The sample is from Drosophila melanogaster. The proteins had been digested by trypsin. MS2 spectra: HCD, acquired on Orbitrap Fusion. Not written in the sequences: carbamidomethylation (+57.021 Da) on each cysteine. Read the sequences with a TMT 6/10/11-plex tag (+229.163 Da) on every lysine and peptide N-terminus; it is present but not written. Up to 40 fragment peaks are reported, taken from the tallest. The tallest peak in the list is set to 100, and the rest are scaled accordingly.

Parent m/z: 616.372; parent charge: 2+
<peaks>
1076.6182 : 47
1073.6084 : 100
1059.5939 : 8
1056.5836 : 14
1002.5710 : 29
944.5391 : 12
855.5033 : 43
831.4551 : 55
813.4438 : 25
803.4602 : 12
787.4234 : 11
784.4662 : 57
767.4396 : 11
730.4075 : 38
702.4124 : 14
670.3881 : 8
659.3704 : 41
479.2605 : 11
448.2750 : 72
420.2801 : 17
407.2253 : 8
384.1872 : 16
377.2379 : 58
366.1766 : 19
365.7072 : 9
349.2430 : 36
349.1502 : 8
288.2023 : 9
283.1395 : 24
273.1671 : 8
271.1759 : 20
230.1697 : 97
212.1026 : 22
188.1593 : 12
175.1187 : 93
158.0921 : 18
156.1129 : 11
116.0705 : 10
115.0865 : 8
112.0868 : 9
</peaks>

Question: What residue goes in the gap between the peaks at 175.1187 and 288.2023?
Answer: Gap: 113.0836 | Match: leucine or isoleucine (L/I) | Residue mass: 113.0841

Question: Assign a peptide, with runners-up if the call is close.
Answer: {"FAPNATILR": "very strong"}

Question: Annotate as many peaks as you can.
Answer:
  112.0868 immonium R-NH3
  158.0921 y1-NH3
  175.1187 y1
  212.1026 internal PN
  230.1697 cleaved tag
  271.1759 y2-NH3
  283.1395 internal APN
  288.2023 y2
  349.2430 a1
  377.2379 b1
  384.1872 internal PNAT
  420.2801 a2
  448.2750 b2
  659.3704 b4
  670.3881 y6-NH3
  702.4124 a5
  730.4075 b5
  767.4396 y7-NH3
  784.4662 y7
  803.4602 a6
  813.4438 b6-H2O
  831.4551 b6
  855.5033 y8
  944.5391 b7